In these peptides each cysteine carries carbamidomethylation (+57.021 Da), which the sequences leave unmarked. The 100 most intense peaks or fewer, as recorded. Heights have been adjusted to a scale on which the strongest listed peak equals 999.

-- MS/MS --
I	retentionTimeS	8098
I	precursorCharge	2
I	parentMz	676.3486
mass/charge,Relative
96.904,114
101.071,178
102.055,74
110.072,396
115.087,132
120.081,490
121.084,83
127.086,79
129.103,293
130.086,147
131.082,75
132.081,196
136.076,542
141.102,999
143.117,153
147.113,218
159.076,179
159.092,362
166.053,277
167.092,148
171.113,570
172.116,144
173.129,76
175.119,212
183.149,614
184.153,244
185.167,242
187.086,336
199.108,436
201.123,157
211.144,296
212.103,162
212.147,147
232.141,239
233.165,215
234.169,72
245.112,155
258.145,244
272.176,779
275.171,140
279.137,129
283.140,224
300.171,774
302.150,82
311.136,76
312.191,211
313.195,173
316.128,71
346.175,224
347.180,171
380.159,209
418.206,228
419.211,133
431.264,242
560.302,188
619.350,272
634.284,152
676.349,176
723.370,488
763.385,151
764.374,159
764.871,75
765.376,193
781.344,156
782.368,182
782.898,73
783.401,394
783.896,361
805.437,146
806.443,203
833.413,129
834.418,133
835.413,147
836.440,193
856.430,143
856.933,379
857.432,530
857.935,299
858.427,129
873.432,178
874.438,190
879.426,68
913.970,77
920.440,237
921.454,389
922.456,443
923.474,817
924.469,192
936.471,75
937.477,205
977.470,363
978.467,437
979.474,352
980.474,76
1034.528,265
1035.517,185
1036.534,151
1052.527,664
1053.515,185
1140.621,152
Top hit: LWESIYEGVQK - 99%
Modified residues: none | Intensity explained: 35% | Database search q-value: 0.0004
Peak labels:
| m/z | ion |
|---|---|
| 101.071 | Q immonium |
| 102.055 | E immonium |
| 129.103 | y1-H2O |
| 130.086 | y1-NH3 |
| 136.076 | Y immonium |
| 147.113 | y1 |
| 159.092 | W immonium |
| 258.145 | y2-NH3 |
| 272.176 | a2 |
| 275.171 | y2 |
| 300.171 | b2 |
| 431.264 | y4 |
| 560.302 | y5 |
| 676.349 | prec++ |
| 723.370 | y6 |
| 836.440 | y7 |
| 921.454 | b7 |
| 922.456 | b7 isotope |
| 923.474 | y8 |
| 978.467 | b8 |
| 979.474 | b8 isotope |
| 980.474 | b8 2nd isotope |
| 1034.528 | y9-H2O |
| 1035.517 | y9-NH3 |
| 1052.527 | y9 |

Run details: The sample originates from Phormidium sp. OSCR. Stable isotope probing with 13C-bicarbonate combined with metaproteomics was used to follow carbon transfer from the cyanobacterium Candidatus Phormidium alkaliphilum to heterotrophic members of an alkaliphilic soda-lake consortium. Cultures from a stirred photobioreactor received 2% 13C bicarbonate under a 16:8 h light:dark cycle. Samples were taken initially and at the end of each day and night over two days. The sample: material: cell pellet; treatment: 13C-bicarbonate (2% 13C); setting: stirred photobioreactor, 16:8 h light:dark. Protease used: trypsin. For these measurements the instrument was Q Exactive and fragmentation was done by HCD.